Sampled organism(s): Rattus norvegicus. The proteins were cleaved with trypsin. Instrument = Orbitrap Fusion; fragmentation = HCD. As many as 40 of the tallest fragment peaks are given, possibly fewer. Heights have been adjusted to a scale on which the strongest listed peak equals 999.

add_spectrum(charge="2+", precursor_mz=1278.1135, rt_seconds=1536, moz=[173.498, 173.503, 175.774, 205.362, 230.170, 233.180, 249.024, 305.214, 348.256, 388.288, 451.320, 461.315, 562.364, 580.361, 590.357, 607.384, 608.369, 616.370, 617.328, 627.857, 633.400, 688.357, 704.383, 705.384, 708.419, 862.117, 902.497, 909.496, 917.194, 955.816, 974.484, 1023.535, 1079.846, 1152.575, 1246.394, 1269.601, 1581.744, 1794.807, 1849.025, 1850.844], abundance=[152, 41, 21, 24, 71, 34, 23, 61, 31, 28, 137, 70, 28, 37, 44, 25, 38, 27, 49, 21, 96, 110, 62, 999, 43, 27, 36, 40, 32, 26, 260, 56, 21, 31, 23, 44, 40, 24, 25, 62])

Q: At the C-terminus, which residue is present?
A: K = lysine.

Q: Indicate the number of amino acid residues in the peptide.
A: Number of residues: 19.

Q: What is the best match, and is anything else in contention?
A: (tmtpro)-REDPGDNWEEGGGGSGAEK(tmtpro), probability 0.99

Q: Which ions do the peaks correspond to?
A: intact tag 305.21, y1 451.32, b1 461.32, a2 562.36, y2 580.36, b2 590.36, b3-17 688.36, b3 705.38, y4 708.42, y7 909.50, b6 974.48, y9 1023.54, y10 1152.58, precursor-17^2+ 1269.60, y13 1581.74, y16 1850.84

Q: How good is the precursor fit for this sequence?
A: The theoretical value, m/z 1278.1163, yields a relative error of -2.2 ppm.

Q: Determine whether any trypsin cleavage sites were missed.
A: 1, after R1.